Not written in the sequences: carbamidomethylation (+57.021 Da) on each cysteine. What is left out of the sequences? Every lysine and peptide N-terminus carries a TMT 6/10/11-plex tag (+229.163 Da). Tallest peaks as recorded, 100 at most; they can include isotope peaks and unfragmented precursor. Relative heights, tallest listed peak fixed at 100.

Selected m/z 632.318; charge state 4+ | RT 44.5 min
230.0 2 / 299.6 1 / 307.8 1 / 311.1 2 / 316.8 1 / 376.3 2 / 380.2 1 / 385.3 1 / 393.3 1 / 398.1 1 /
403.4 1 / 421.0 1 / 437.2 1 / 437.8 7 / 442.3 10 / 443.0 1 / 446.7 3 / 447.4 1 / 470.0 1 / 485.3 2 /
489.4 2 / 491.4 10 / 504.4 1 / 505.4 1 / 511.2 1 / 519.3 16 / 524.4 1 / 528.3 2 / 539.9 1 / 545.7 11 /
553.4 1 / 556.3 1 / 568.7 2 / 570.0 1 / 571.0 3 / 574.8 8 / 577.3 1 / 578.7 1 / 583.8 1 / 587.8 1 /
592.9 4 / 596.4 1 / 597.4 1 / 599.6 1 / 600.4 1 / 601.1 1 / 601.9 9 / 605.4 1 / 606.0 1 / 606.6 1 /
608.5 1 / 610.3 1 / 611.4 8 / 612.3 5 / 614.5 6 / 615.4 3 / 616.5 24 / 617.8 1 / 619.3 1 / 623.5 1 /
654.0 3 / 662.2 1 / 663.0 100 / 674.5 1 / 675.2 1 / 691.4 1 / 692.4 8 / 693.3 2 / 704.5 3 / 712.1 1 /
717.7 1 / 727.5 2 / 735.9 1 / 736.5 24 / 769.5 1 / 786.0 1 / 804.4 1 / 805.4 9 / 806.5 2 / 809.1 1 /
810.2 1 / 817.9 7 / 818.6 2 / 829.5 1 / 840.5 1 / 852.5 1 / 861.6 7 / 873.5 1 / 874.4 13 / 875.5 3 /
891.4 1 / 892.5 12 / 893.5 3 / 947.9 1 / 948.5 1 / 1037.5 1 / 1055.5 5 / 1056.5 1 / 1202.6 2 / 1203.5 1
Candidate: YPSDISYM(ox)PSYHAHQQK
Chance of being right: 0.99
Mods: oxidation on M8 | Intensity explained: 67% | Bond coverage: 6 of 16 | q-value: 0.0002 | Species: Homo sapiens | Measured neutral mass: 2525.243 Da | Stretches of unproven order: Y1-D4, P9-S10, Y11-K17
Peaks accounted for: y_7 2+ at 571.0 | y_9 2+ at 663.0 | y_9 3+ at 442.3 | y_10 2+ at 736.5 | y_10 3+ at 491.4 | y_11 2+ at 817.9 | y_11 3+ at 545.7 | y_12 2+ at 861.6 | y_12 3+ at 574.8 | b_4 at 692.4 | b_5 at 805.4 | b_6 at 892.5 | b_7 at 1055.5 | b_8 at 1202.6 | b_8 2+ at 601.9 | y_9-H2O 2+ at 654.0 | b_6-H2O at 874.4 | b_8-H2O 2+ at 592.9 | b_4 M+1 at 693.3 | b_5 M+1 at 806.5 | b_6-H2O M+1 at 875.5 | b_6 M+1 at 893.5 | b_7 M+1 at 1056.5 | b_8 M+1 at 1203.5

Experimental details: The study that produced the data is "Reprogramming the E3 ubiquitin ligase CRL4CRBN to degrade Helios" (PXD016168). Taxon: Homo sapiens. Recorded for this sample: run type: fraction series; strain: Jurkat; material: cells; health: T-cell acute lymphoblastic leukemia cell line; time: 4 hours; tmt channels: vehicle (DMSO) x3, ALV1 1 µM, ALV2 1 µM; fraction: 7. Proteolysis: trypsin. Setup: Orbitrap Fusion Lumos, CID. Fragment masses are of low resolution, good to about 0.5 m/z.